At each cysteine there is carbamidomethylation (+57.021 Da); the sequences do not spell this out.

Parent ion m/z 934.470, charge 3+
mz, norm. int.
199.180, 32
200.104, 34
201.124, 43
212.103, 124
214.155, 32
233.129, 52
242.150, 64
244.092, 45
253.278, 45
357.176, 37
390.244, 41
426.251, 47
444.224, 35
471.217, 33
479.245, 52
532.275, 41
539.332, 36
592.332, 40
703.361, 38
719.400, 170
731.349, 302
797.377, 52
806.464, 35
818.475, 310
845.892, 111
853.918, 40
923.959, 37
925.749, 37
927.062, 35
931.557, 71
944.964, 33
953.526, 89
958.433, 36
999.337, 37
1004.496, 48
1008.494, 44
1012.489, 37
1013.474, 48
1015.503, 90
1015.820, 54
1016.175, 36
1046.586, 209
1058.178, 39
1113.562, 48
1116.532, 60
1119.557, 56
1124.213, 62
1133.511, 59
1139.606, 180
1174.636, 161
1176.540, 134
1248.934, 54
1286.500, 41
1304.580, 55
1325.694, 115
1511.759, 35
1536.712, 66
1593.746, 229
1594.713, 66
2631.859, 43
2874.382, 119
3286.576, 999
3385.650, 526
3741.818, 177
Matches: {"ATSGATIQFQPNPYWWFTIISTSGK": 0.90}
Formula: C132H189N31O37
Cleavages seen: 6 of 24
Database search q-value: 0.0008
Observed mass: 2800.388 Da
Interpreted peaks:
| m/z | ion |
|---|---|
| 471.217 | b6-18 |
| 479.245 | y5 |
| 592.332 | y6 |
| 806.464 | y8 |
| 953.526 | y9 |
| 1139.606 | y10 |
| 1325.694 | y11 |

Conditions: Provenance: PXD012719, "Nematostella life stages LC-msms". Sample source (organism): Nematostella vectensis. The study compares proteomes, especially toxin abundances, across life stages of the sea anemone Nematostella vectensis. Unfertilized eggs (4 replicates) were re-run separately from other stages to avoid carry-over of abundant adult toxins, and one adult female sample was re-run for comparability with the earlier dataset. Enzyme: trypsin. Acquired on Q Exactive. Peaks come from MaxQuant's processed lists, in which most multiply charged fragments are given as 1+.